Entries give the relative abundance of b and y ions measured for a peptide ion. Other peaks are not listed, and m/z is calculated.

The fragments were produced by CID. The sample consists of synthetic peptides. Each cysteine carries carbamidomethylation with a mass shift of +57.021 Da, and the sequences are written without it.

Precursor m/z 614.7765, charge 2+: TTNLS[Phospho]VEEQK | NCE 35
  (597.2280,100) b5
  (799.3234,99) y6
  (533.2566,77) y4
  (513.7288,66) y8 2+
  (1026.4503,66) y8
  (404.2140,30) y3
  (430.2296,29) b4
  (912.4074,28) y7
  (632.3250,27) y5
  (203.1026,24) b2
  (317.1456,24) b3
  (275.1714,17) y2
  (564.2526,15) y9 2+
  (825.3390,14) b7
  (954.3816,8) b8
  (1082.4402,8) b9
  (456.7073,6) y7 2+
  (696.2964,5) b6

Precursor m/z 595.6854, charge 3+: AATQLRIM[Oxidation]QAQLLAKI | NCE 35
  (763.4296,100) b14 2+
  (707.4341,62) y12 2+
  (827.4771,62) b15 2+
  (821.9873,60) y14 2+
  (754.4570,57) b7
  (650.8921,41) y11 2+
  (771.4634,41) y13 2+
  (727.9110,31) b13 2+
  (685.4607,16) y6
  (756.4978,14) y7
  (550.7977,13) b10 2+
  (671.3690,13) b12 2+
  (444.3181,12) y4
  (516.2995,11) y9 2+
  (557.4021,11) y5
  (515.2791,10) b9 2+
  (572.8416,10) y10 2+
  (260.1969,9) y2
  (331.2340,8) y3
  (614.8270,8) b11 2+
  (442.7818,7) y8 2+
  (641.3729,7) b6
  (884.5564,7) y8
  (451.2498,5) b8 2+
  (485.2718,5) b5
  (857.5059,4) y15 2+
  (244.1292,3) b3
  (372.1878,2) b4
  (1031.5918,2) y9
  (321.1901,1) b6 2+
  (343.2340,1) y6 2+
  (901.4924,1) b8
  (1029.5510,1) b9
  (1144.6759,1) y10

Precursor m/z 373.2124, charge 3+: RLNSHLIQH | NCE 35
  (304.6668,100) b5 2+
  (156.0768,90) y1
  (481.7802,84) b8 2+
  (361.2088,81) b6 2+
  (510.3035,60) y4
  (417.7509,52) b7 2+
  (608.3263,50) b5
  (397.2194,45) y3
  (471.2674,37) b4
  (324.1848,18) y5 2+
  (384.2354,13) b3
  (284.1353,11) y2
  (721.4104,10) b6
  (834.4944,8) b7
  (199.1133,6) y3 2+
  (255.6554,6) y4 2+
  (424.7223,6) y7 2+
  (270.1924,3) b2
  (367.7008,3) y6 2+

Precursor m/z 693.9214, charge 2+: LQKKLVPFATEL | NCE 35
  (677.3505,100) y6
  (710.4923,96) b6
  (628.3741,54) b11 2+
  (611.4239,24) b5
  (563.8528,21) b10 2+
  (1025.6506,21) b9
  (637.3793,17) y11 2+
  (573.3501,15) y10 2+
  (776.4189,14) y7
  (1126.6982,12) b10
  (1145.6929,12) y10
  (954.6135,10) b8
  (1017.5979,10) y9
  (498.3398,8) b4
  (242.1499,7) b2
  (513.3289,6) b9 2+
  (433.2293,5) y4
  (580.2977,5) y5
  (362.1922,4) y3
  (807.5451,4) b7
  (370.2449,3) b3
  (889.5029,3) y8
  (261.1445,2) y2
  (355.7498,2) b6 2+
  (509.3026,2) y9 2+
  (477.8104,1) b8 2+

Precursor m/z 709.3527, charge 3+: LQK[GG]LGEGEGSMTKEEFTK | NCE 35
  (942.9540,100) y16 2+
  (765.3430,81) y14 2+
  (821.8851,73) y15 2+
  (672.3110,44) y12 2+
  (484.2878,33) b3
  (597.3719,22) b4
  (579.2790,21) y10 2+
  (673.3245,16) b12 2+
  (242.1499,11) b2
  (485.2536,11) b8 2+
  (653.3141,11) y5
  (507.2522,10) y8 2+
  (866.4146,10) b15 2+
  (882.4567,10) y7
  (550.7682,9) y9 2+
  (622.8006,9) b11 2+
  (736.8323,9) y13 2+
  (643.8003,8) y11 2+
  (654.3933,8) b5
  (783.4359,8) b6
  (840.4574,8) b7
  (395.2289,7) y3
  (524.2715,7) y4
  (939.9487,7) b16 2+
  (1006.9833,7) y17 2+
  (1157.5507,7) y10
  (781.4091,6) y6
  (990.4726,6) b17 2+
  (801.8932,5) b14 2+
  (1013.4972,5) y8
  (441.7320,4) y7 2+
  (969.5000,4) b8
  (248.1605,2) y2
  (391.2082,2) y6 2+
  (557.2804,2) b10 2+
  (1026.5215,2) b9
  (1113.5535,2) b10
  (1343.6147,2) y12
  (327.1607,1) y5 2+
  (392.2216,1) b6 2+
  (420.7323,1) b7 2+
  (1100.5293,1) y9
  (1244.5940,1) b11
  (1345.6416,1) b12
  (1529.6788,1) y14

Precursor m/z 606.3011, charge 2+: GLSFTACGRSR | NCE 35
  (521.2484,100) y9 2+
  (477.7323,52) y8 2+
  (577.2980,51) b6
  (577.7904,43) y10 2+
  (475.2736,37) y4
  (404.1982,36) y7 2+
  (950.4512,36) b9
  (1037.4833,36) b10
  (635.3042,28) y5
  (506.2609,25) b5
  (706.3413,25) y6
  (807.3890,25) y7
  (318.1557,24) y5 2+
  (353.6743,24) y6 2+
  (418.2521,22) y3
  (258.1448,21) b3
  (262.1510,18) y2
  (175.1190,13) y1
  (519.2453,12) b10 2+
  (737.3287,12) b7
  (954.4574,9) y8
  (794.3502,7) b8
  (1041.4894,6) y9
  (171.1128,3) b2
  (405.2133,3) b4

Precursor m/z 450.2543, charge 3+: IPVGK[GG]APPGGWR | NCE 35
  (335.1770,100) y6 2+
  (389.2345,65) b7 2+
  (572.2939,51) y5
  (680.4090,40) b6
  (569.8094,22) y10 2+
  (618.3358,19) y11 2+
  (669.3467,19) y6
  (340.7081,17) b6 2+
  (437.7609,12) b8 2+
  (370.6956,11) y7 2+
  (475.2412,10) y4
  (286.6506,8) y5 2+
  (520.2752,7) y9 2+
  (609.3719,6) b5
  (211.1441,5) b2
  (175.1190,4) y1
  (418.2197,4) y3
  (310.2125,3) b3
  (305.1896,2) b5 2+
  (466.2716,2) b9 2+
  (494.7823,2) b10 2+
  (587.8220,2) b11 2+
  (740.3839,2) y7
  (361.1983,1) y2
  (367.2340,1) b4
  (491.7645,1) y8 2+
  (777.4617,1) b7

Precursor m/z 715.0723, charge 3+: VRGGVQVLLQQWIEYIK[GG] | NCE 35
  (942.0305,100) b16 2+
  (803.9568,48) b14 2+
  (885.4885,39) b15 2+
  (261.1557,28) y1
  (537.3031,24) y3
  (739.4355,24) b13 2+
  (682.8935,23) b12 2+
  (666.3457,21) y4
  (374.2398,13) y2
  (589.8538,12) b11 2+
  (667.8588,10) y9 2+
  (696.4152,10) b7
  (965.5091,10) y6
  (779.4298,8) y5
  (525.8246,7) b10 2+
  (405.2532,6) b8 2+
  (461.7953,6) b9 2+
  (809.4992,6) b8
  (597.3467,4) b6
  (469.2881,3) b5
  (611.3168,3) y8 2+
  (922.5833,3) b9
  (348.7112,2) b7 2+
  (370.2197,2) b4
  (547.2875,2) y7 2+
  (837.9643,2) y12 2+
  (887.4985,2) y13 2+
  (944.5200,2) y15 2+
  (1050.6418,2) b10
  (1093.5676,2) y7
  (1221.6262,2) y8
  (773.9351,1) y11 2+
  (916.0093,1) y14 2+

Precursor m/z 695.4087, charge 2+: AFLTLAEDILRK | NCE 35
  (844.4887,100) y7
  (529.3820,69) y4
  (957.5728,43) y8
  (773.4516,42) y6
  (1058.6205,42) y9
  (586.3559,41) y10 2+
  (644.4090,31) y5
  (659.8901,20) y11 2+
  (1243.7045,16) b11
  (416.2980,13) y3
  (433.2445,12) b4
  (546.3286,10) b5
  (861.4352,10) b8
  (1171.7045,10) y10
  (219.1128,8) b2
  (332.1969,8) b3
  (617.3657,8) b6
  (303.2139,7) y2
  (479.2900,7) y8 2+
  (622.3559,6) b11 2+
  (422.7480,5) y7 2+
  (746.4083,4) b7
  (387.2294,3) y6 2+
  (974.5193,3) b9
  (1087.6034,2) b10